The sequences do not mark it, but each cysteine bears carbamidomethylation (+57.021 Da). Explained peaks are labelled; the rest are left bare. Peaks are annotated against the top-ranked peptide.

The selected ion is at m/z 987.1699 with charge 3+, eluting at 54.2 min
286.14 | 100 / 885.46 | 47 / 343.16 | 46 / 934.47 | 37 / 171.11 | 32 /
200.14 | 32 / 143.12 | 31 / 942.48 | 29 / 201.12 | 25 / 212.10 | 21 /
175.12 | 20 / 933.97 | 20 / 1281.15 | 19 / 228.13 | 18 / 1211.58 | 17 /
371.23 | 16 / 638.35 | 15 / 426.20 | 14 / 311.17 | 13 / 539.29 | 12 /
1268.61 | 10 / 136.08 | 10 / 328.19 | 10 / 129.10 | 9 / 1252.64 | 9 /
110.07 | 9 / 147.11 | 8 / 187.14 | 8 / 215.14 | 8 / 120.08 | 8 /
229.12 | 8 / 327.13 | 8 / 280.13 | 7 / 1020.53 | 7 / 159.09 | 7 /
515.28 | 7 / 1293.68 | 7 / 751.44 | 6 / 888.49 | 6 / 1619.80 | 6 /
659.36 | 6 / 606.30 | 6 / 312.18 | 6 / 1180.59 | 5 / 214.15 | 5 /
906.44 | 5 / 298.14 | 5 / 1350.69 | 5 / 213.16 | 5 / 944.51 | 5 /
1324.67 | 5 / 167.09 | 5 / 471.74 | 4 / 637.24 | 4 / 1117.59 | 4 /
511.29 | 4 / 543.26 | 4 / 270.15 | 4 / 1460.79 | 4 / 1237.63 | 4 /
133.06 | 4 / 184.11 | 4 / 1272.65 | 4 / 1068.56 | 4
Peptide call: no confident match
Observed mass: 2958.488 Da

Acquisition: Sample: Arabidopsis thaliana. Conditions of this sample: material: 7-day-old seedling lysate. Digestion protease: trypsin. Instrument = Q Exactive HF-X.